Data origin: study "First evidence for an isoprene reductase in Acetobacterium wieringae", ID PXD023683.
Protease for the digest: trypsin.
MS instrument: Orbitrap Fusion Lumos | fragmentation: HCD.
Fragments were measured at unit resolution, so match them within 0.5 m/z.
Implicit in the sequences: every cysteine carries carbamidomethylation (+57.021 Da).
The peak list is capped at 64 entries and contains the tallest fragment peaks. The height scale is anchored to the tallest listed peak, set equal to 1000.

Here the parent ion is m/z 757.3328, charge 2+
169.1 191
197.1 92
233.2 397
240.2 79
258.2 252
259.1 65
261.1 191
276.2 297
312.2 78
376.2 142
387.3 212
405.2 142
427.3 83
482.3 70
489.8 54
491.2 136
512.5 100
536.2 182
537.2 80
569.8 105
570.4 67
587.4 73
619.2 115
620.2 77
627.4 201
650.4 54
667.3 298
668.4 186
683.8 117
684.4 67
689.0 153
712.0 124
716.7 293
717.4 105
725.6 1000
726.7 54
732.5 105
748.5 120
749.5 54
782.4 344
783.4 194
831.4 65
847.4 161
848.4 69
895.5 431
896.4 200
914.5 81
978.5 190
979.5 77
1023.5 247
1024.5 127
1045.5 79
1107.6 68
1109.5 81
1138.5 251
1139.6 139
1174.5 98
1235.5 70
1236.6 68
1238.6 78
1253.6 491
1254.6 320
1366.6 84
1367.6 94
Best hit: M[Oxidation]LDDKLDMMEEK
Conf.: 0.99
Modified residues: oxidation on M1; Chemical formula: C61H104N14O24S3; Precursor error: +0.0 ppm; Backbone bonds with an ion: 11 of 11; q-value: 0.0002; Order not fixed by the main ion series: none
Matched peaks:
mz,ion
276.2,y2
405.2,y3
536.2,y4
667.3,y5
782.4,y6
895.5,y7
1023.5,y8
512.5,y8²⁺
1138.5,y9
569.8,y9²⁺
1253.6,y10
627.4,y10²⁺
1366.6,y11
683.8,y11²⁺
261.1,b2
376.2,b3
491.2,b4
619.2,b5
732.5,b6
847.4,b7
978.5,b8
489.8,b8²⁺
1109.5,b9
1238.6,b10
1367.6,b11
258.2,y2-H2O
387.3,y3-H2O
650.4,y5-NH3
1235.5,y10-H2O
233.2,a2
748.5,p-H2O²⁺
537.2,y4 iso1
783.4,y6 iso1
848.4,b7 iso1
896.4,y7 iso1
979.5,b8 iso1
1024.5,y8 iso1
1139.6,y9 iso1
1254.6,y10 iso1